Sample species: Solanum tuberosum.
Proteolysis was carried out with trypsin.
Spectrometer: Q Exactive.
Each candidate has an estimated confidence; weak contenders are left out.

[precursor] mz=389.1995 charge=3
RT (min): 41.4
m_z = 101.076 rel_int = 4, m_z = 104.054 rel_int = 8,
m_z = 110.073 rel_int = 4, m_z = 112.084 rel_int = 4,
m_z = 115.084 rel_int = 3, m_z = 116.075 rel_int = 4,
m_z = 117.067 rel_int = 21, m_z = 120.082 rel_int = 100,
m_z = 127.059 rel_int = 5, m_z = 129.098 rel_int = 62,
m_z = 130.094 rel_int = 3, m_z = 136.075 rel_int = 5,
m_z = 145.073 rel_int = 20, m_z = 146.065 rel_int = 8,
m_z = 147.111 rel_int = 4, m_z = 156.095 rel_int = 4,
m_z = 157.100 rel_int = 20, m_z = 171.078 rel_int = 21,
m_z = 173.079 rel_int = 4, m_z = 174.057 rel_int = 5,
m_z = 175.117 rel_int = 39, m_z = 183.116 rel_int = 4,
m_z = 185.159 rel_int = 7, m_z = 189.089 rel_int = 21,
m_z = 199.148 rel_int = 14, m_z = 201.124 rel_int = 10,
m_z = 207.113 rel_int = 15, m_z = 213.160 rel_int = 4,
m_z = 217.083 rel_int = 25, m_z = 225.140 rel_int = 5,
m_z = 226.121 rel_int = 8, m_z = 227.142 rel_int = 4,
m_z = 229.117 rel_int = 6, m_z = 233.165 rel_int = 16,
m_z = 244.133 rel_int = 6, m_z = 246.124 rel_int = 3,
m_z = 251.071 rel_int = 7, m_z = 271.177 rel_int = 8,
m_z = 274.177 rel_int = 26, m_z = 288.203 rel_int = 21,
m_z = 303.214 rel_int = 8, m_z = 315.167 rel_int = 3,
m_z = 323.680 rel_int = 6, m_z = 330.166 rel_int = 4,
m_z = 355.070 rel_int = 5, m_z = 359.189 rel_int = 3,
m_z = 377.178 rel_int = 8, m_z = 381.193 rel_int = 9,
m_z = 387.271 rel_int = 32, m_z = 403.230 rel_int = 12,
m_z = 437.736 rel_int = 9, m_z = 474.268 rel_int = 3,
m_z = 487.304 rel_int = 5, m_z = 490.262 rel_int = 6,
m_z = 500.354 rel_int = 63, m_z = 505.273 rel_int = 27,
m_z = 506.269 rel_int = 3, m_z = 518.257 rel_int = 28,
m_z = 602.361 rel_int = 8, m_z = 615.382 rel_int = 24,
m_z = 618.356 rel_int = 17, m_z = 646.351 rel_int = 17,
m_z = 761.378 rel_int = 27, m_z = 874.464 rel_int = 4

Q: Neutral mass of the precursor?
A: In daltons, 1164.577, from (m/z − 1.00728) × 3.

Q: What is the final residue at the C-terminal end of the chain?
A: Arginine, R.

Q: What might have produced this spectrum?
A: GSFLDKDEVR
Confidence in the match: 0.99

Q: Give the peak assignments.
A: 117.067 = a2, 120.082 = imm(F), 175.117 = y1, 315.167 = y5-NH3++, 323.680 = y5++, 381.193 = y6++, 403.230 = y3, 437.736 = y7++, 518.257 = y4, 646.351 = y5, 761.378 = y6, 874.464 = y7

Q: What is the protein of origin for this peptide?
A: Acyl carrier protein (KY290_020884, A0ABQ7UZY1), residues 44 to 53 (shared; other genes: 1).

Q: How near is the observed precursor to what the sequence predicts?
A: Error -0.7 ppm vs. calculated m/z 389.1998.

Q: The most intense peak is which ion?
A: m/z 120.082 is assigned as imm(F), that is, the immonium ion of phenylalanine.

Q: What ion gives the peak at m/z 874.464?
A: m/z 874.464 represents y7, namely the last 7 residues (LDKDEVR), charge 1+.